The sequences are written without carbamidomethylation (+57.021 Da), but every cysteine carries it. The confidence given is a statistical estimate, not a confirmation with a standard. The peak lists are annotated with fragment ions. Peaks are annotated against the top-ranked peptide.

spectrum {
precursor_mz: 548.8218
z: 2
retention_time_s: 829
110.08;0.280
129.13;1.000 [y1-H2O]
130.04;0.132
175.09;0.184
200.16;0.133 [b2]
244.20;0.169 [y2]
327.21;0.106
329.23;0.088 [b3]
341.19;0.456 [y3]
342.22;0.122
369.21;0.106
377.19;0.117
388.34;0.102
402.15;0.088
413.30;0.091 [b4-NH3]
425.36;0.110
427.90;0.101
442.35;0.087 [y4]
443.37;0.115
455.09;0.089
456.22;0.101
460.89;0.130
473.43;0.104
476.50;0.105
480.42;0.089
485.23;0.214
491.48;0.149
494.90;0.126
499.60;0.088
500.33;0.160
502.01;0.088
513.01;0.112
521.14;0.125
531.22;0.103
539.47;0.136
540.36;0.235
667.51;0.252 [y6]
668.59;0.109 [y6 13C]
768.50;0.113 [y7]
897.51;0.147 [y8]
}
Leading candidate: AKETPKTPPK
Confidence: 98%
Calculated mass: 1095.6288 Da
Precursor error: +0.2 ppm
Share of listed intensity explained: 42%
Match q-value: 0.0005
Organism: Mus musculus
Stretches of unproven order: A1-K2, P5-K6, P9-K10

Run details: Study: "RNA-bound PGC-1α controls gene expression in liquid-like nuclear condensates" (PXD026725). The material is from Mus musculus. Enzymatic digestion was performed using trypsin. Low-resolution MS/MS; allow 0.5 m/z on fragment masses.